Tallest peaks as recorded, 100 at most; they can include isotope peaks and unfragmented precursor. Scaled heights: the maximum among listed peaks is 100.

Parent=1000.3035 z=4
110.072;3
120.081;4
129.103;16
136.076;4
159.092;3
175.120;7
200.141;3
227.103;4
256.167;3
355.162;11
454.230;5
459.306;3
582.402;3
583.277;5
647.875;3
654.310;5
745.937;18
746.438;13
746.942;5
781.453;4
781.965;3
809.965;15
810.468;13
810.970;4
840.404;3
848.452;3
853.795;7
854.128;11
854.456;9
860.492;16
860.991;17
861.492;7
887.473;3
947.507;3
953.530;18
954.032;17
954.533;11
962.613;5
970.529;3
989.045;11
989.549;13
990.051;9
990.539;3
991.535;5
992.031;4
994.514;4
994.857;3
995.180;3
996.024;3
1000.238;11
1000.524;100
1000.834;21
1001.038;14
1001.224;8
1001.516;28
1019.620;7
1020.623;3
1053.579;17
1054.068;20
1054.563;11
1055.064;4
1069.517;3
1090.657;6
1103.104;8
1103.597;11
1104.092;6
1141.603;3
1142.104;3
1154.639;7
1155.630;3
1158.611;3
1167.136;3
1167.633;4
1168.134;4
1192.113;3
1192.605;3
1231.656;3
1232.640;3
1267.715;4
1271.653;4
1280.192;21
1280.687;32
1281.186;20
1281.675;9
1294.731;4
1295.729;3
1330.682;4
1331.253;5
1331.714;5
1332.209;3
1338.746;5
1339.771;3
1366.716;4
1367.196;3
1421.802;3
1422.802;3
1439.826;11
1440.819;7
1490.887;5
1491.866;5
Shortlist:
* LKNLLGADSLELATPEQVEAWTGAPVGFAGPVGLHGVKR, 0.99
Mods: none; Formula: C181H289N49O53; Precursor error: +10.6 ppm; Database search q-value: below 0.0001; Neutral mass: 3997.185 Da; Residues whose order the peaks leave open: L1-L5, G6-E11, P25-V26, G27-F28, G30-H35, G36-V37
Ion assignments: 1280.69 -> y25 2+ isotope, 1280.19 -> y25 2+, 1281.19 -> y25 2+ 2nd isotope, 745.94 -> y15 2+, 953.53 -> y19 2+, 1053.58 -> y21 2+, 860.99 -> y18 2+ isotope, 954.03 -> y19 2+ isotope, 860.49 -> y18 2+, 809.97 -> y17 2+, 810.47 -> y17 2+ isotope, 989.55 -> y20 2+ isotope, 746.44 -> y15 2+ isotope, 989.05 -> y20 2+, 854.13 -> y25 3+ isotope, 954.53 -> y19 2+ 2nd isotope, 355.16 -> int(PEQ), 1103.60 -> y22 2+ isotope, 1439.83 -> b14, 854.46 -> y25 3+ 2nd isotope, 990.05 -> y20 2+ 2nd isotope, 1103.10 -> y22 2+, 861.49 -> y18 2+ 2nd isotope, 175.12 -> y1, 1154.64 -> b11, 853.80 -> y25 3+, 1019.62 -> y10, 1440.82 -> b14 isotope, 1104.09 -> y22 2+ 2nd isotope, 1090.66 -> y11, 746.94 -> y15 2+ 2nd isotope, 1338.75 -> b13, 454.23 -> int(PEQV), 583.28 -> int(PEQVE), 1490.89 -> y15, 654.31 -> int(PEQVEA), 120.08 -> F immonium, 810.97 -> y17 2+ 2nd isotope, 1294.73 -> y13, 1330.68 -> y26 2+, 227.10 -> int(PE), 781.45 -> y16 2+, 1167.63 -> y23 2+ isotope, 1267.72 -> b12, 1168.13 -> y23 2+ 2nd isotope, 1271.65 -> y25-NH3 2+, 1020.62 -> y10 isotope, 110.07 -> H immonium, 159.09 -> W immonium, 582.40 -> b5, 647.88 -> y13 2+, 887.47 -> y26 3+, 1422.80 -> b14-NH3, 1232.64 -> b37 3+, 1167.14 -> y23 2+, 996.02 -> parent-NH3 4+, 1295.73 -> y13 isotope, 459.31 -> y4, 1421.80 -> b14-H2O, 1158.61 -> y23-NH3 2+, 1231.66 -> y24 2+

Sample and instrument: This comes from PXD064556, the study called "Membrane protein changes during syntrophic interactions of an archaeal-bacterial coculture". Species in the dataset: Nitratidesulfovibrio vulgaris str. Hildenborough and Methanococcus maripaludis S2. Sample details: material: whole cells; medium: CCMA medium, anaerobic, 37 °C; time: stationary phase. The proteins underwent trypsin digestion. Which instrument and fragmentation? Orbitrap Exploris 480 and HCD.